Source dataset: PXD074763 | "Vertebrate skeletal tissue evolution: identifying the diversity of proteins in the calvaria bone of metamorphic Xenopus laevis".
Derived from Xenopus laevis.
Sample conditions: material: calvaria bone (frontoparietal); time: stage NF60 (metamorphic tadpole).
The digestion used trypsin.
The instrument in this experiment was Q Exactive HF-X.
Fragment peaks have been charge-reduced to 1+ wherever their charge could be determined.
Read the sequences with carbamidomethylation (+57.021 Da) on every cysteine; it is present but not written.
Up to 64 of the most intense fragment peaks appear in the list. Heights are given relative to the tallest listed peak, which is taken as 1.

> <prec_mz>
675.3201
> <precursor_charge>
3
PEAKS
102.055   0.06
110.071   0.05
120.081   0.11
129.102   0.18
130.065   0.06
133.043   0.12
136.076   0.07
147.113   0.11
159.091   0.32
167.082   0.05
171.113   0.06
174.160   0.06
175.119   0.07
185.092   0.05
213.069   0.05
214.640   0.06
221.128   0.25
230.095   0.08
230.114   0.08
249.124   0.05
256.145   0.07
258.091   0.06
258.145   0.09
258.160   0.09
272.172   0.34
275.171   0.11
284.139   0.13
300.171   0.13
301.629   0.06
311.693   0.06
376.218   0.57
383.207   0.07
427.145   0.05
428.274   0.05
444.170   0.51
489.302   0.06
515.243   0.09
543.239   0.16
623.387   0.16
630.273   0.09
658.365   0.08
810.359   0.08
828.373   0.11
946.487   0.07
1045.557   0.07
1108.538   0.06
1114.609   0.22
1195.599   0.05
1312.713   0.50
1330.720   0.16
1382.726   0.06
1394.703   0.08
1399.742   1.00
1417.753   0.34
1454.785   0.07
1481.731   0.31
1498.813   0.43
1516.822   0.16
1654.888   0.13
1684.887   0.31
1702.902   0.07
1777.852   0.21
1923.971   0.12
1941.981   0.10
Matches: {"CPWVSPTPAEN[Deamidated]CPVRPR": "85%"}
Chemical formula: C87H134N26O26S2 | Calculated mass: 2022.9404 Da | Backbone bonds with an ion: 8 of 16 | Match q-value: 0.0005 | Neutral mass: 2022.938 Da | Order taken from the database: C1-P2, P6-T7, P8-V14
Identified fragments: [(102.055, "immonium E"), (133.043, "a1"), (159.091, "immonium W"), (175.119, "y1"), (214.640, "y3++"), (230.095, "a2"), (258.091, "b2"), (272.172, "y2"), (383.207, "int(PWV)"), (428.274, "y3"), (444.170, "b3"), (515.243, "a4"), (543.239, "b4"), (630.273, "b5"), (810.359, "b7-H2O"), (828.373, "b7"), (1394.703, "y12"), (1481.731, "y13")]